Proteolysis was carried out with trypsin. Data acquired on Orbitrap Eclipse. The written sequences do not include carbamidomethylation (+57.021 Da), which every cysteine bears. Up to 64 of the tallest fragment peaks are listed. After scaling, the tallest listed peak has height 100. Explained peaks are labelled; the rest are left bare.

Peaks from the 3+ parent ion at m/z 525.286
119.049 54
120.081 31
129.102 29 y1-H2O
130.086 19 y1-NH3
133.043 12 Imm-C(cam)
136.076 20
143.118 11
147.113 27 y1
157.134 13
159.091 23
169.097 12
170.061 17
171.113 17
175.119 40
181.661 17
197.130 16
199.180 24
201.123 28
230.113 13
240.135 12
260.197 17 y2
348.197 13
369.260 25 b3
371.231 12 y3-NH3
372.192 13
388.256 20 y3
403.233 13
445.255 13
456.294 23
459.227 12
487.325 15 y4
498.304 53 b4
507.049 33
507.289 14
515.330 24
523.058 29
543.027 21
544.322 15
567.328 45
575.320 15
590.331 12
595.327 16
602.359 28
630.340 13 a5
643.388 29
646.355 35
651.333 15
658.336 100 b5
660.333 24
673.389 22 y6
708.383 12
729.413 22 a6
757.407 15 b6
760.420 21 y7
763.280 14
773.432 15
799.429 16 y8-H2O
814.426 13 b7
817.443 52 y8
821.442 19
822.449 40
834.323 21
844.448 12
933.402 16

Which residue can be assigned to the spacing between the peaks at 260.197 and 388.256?
It works out to 128.059, which fits glutamine (Q) (residue mass 128.059).

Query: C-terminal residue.
Lysine, i.e. K.

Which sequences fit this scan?
RLVECVGSADVQLK, very strong

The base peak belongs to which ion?
The signal at m/z 658.336 corresponds to b5, namely the first 5 residues (RLVEC), charge 1+.

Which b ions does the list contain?
b3, b4, b5, b6 and b7.

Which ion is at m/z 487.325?
The ion y4 accounts for m/z 487.325: the last 4 residues (VQLK), charge 1+.